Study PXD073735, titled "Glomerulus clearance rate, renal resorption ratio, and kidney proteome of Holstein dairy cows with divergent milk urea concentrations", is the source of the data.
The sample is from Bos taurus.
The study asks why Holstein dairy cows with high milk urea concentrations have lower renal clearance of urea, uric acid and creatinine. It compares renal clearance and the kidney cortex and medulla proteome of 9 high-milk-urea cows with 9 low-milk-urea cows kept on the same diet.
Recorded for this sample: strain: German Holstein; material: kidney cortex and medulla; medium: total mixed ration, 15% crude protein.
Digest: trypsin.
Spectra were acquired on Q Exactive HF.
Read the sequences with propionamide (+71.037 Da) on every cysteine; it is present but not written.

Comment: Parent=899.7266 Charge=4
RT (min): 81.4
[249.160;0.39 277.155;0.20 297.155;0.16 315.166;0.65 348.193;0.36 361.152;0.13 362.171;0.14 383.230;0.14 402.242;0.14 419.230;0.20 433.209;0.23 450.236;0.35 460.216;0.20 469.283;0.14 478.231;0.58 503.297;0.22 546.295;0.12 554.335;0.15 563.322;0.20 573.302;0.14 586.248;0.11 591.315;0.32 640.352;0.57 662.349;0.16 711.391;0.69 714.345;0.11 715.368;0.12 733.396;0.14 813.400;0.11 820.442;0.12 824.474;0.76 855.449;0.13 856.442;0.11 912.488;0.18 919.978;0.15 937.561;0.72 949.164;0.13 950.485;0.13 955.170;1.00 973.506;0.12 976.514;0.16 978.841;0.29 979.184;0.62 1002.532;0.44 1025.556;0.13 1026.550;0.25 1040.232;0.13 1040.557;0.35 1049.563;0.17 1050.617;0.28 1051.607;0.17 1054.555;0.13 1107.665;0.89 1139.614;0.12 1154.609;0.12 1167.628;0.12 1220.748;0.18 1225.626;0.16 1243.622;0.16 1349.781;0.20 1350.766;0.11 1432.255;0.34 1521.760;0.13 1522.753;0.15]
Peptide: SGVAYIAAPSGSAADKVVIEACDELGIILAHTNLR - near certain
PTMs: only the fixed ones
Molecular formula: C157H259N43O51S
Mass error: +1.6 ppm
Intensity explained: 72%
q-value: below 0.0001
Order not shown by the fragments: S1-A4, P9-V18, A21-D23, G26-I27, N33-R35
Peak labels: 249.16 internal-YI-CO, 277.16 internal-YI, 297.16 b(4)-H2O, 315.17 b(4), 348.19 internal-AYI, 402.24 y(3), 419.23 internal-AYIA, 450.24 a(5), 460.22 b(5)-H2O, 469.28 y(8)++, 478.23 b(5), 503.30 y(4), 554.34 y(10)++, 563.32 a(6), 573.30 b(6)-H2O, 591.32 b(6), 640.35 y(5), 662.35 b(7), 711.39 y(6), 733.40 b(8), 824.47 y(7), 855.45 y(15)++, 919.98 y(16)++, 937.56 y(8), 955.17 y(27)+++, 976.51 y(17)++, 978.84 y(28)+++, 979.18 y(28)+++ 13C, 1002.53 y(29)+++, 1040.23 y(30)+++, 1107.67 y(10), 1220.75 y(11), 1349.78 y(12), 1432.26 y(27)++